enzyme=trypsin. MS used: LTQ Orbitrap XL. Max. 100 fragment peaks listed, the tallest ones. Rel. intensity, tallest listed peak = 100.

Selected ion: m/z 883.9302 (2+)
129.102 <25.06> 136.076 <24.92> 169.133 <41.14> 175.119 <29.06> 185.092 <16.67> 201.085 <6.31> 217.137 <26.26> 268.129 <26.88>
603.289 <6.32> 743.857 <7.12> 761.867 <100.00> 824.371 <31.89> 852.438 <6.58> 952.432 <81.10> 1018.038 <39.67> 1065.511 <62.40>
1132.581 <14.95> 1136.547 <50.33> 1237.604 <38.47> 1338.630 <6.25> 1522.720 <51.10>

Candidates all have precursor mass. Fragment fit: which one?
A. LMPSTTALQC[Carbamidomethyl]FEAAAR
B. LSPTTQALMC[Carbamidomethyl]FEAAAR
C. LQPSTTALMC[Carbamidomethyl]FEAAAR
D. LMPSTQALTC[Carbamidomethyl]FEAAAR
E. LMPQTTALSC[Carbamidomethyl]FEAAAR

Choose A, LMPSTTALQC[Carbamidomethyl]FEAAAR.

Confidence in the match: almost certain
Fragment ions: y1+ = 175.119 | internal PS = 185.092 | internal EA = 201.085 | a2+ = 217.137 | y14++ = 761.867 | y7+ = 824.371 | y8+ = 952.432 | y9+ = 1065.511 | y10+ = 1136.547 | y11+ = 1237.604 | y12+ = 1338.630 | y14+ = 1522.720